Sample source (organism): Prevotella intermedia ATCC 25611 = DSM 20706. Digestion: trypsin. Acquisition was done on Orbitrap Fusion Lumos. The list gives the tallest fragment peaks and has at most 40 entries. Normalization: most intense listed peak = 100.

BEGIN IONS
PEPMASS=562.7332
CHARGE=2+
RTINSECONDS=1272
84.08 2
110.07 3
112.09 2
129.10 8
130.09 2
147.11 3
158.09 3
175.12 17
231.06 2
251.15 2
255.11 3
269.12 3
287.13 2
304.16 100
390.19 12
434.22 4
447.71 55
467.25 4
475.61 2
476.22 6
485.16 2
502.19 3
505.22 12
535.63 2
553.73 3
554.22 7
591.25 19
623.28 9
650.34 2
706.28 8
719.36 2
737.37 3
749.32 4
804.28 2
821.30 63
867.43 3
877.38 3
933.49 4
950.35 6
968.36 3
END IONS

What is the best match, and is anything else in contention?
DDDRFGDER (0.99)

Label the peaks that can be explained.
175.12,y(1) +R
304.16,y(2) +E
623.28,y(5) +FGD
390.19,y(6)^2 +R
447.71,y(7)^2 +D
505.22,y(8)^2 +D
231.06,b(2) +DD
502.19,b(4) +DR
706.28,b(6) +FG
821.30,b(7) +D
950.35,b(8) +E
158.09,y(1)-NH3
287.13,y(2)-NH3
877.38,y(7)-NH3
485.16,b(4)-NH3
804.28,b(7)-NH3
553.73,precursor-H2O^2
554.22,precursor-NH3^2
112.09,imm(R-NH3)

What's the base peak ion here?
That peak, m/z 304.16, is y(2): the last 2 residues (ER), charge 1+.